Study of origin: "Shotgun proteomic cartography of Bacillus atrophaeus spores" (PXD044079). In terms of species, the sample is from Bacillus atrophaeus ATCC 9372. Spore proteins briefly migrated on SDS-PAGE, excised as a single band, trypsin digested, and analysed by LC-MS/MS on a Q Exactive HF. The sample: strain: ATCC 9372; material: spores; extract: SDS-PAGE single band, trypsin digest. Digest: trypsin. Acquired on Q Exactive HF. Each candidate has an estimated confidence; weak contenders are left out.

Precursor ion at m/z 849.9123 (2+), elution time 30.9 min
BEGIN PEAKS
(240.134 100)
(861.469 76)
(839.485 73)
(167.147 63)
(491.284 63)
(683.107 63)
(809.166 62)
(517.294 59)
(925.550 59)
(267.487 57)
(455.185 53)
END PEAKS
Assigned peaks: 240.134 [b3-18] | 491.284 [y5]
Match: GTVQTAKEYDDGSTVK 60%